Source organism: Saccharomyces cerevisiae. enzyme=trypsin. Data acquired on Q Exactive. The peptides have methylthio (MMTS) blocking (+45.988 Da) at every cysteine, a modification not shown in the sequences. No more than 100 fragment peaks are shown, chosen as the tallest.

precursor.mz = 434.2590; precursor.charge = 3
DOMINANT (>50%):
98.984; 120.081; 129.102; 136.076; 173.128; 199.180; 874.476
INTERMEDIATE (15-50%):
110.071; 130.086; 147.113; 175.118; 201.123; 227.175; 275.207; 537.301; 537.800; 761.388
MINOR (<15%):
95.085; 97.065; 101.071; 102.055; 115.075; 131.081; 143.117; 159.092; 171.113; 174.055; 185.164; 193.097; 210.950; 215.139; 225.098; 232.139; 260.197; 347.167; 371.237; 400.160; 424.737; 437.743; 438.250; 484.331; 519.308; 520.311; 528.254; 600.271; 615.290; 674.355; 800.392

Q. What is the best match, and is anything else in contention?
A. LLTVLSHFDKK (99%)

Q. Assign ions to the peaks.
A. 147.113 y1; 275.207 y2; 537.301 y4; 674.355 y5; 761.388 y6; 874.476 y7; 437.743 y7²⁺; 537.800 y9²⁺; 227.175 b2; 129.102 y1-H2O; 130.086 y1-NH3; 199.180 a2; 173.128 int(TV-CO); 201.123 int(TV); 215.139 int(LT); 225.098 int(SH); 400.160 int(HFD); 528.254 int(HFDK); 110.071 imm(H); 120.081 imm(F)

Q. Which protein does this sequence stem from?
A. Sister chromatid cohesion protein PDS5 (PDS5, Q04264), residues 490 to 500.